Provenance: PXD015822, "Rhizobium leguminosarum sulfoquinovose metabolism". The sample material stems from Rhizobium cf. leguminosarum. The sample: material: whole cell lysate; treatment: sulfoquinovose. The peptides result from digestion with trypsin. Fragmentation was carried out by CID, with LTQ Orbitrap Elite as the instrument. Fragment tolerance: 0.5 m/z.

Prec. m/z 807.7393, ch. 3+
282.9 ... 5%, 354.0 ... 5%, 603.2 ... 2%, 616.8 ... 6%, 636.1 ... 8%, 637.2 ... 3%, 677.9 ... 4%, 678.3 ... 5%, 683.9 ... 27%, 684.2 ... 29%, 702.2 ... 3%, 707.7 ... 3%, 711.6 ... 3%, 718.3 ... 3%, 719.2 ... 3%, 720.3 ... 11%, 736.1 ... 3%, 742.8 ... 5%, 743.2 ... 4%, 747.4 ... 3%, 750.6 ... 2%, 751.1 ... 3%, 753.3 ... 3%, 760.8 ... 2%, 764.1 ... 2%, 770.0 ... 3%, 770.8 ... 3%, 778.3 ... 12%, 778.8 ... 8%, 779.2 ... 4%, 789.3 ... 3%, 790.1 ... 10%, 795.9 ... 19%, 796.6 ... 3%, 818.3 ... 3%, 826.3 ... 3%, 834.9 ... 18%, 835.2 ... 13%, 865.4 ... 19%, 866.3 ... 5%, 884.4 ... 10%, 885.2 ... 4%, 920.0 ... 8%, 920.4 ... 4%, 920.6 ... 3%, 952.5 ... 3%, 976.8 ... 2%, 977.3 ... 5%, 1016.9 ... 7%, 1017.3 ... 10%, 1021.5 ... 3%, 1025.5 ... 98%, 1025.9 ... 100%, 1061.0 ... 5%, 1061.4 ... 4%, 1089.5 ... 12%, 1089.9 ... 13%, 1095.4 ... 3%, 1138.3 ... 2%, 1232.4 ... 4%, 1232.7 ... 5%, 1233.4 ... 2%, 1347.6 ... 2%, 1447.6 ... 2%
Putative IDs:
1) ENGAPNAVIAHDPNGVFDIETLK - 99%
Mods: none
Calculated mass: 2420.1972 Da
Precursor mass error: -0.5 ppm
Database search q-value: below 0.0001
Order not fixed by the main ion series: E1-N2, P13-N14, G15-V16, D18-K23
Peaks accounted for: [(718.3, "y6+"), (865.4, "y7+"), (1021.5, "y9+"), (1232.7, "y11+"), (616.8, "y11++"), (1347.6, "y12+"), (742.8, "y13++"), (778.3, "y14++"), (834.9, "y15++"), (884.4, "y16++"), (920.0, "y17++"), (977.3, "y18++"), (1025.9, "y19++"), (684.2, "y19+++"), (1061.0, "y20++"), (1089.9, "y21++"), (753.3, "b8+"), (720.3, "b15-H2O++")]